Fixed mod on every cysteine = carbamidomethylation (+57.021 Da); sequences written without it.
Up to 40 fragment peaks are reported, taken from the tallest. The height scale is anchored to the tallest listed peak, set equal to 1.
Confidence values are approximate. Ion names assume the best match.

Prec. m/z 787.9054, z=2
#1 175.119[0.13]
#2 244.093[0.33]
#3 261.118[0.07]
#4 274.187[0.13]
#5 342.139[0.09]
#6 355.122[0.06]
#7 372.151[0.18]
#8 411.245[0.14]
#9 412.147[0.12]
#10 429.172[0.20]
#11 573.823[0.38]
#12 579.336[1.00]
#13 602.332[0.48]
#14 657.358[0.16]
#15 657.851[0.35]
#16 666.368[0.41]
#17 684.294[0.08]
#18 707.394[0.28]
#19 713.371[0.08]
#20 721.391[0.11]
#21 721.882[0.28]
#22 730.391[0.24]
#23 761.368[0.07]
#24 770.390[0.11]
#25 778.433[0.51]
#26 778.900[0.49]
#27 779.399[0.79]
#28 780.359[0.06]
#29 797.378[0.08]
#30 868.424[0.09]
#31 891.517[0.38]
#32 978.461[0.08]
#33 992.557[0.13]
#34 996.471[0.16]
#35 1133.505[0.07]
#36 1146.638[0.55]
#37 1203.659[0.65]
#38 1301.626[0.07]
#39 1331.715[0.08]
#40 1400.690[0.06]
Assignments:
m/z 579.336: y5
m/z 779.399: precursor-NH3^2+
m/z 1203.659: y12
m/z 1146.638: y11
m/z 778.433: y7
m/z 778.900: precursor-H2O^2+
m/z 602.332: y12^2+
m/z 666.368: y13^2+
m/z 573.823: y11^2+
m/z 891.517: y8
m/z 657.851: y13-NH3^2+
m/z 244.093: b2
m/z 721.882: y14-NH3^2+
m/z 707.394: y6
m/z 730.391: y14^2+
m/z 429.172: b4
m/z 372.151: b3
m/z 657.358: y13-H2O^2+
m/z 996.471: b10
m/z 411.245: y3
m/z 274.187: y2
m/z 992.557: y9
m/z 175.119: y1
m/z 412.147: b4-NH3
m/z 721.391: y14-H2O^2+
m/z 684.294: b7
m/z 978.461: b10-H2O
m/z 797.378: b8
m/z 1331.715: y13
m/z 1301.626: b13
m/z 780.359: b8-NH3
m/z 355.122: b3-NH3
m/z 1400.690: b14
Possible sequences:
1. DQQGPGTLAQPAHVR: near certain, 99%
Molecular formula: C66H107N23O22 | Monoisotopic mass: 1573.7961 Da | Precursor mass error: +0.1 ppm | Matched intensity: 94% | Bonds covered: 12 of 14

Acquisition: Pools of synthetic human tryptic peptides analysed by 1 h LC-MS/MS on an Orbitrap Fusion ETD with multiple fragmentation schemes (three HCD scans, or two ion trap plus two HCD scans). The sample: run type: standard. The technique used to fragment the peptides was HCD. Sample: chemically synthesised peptides.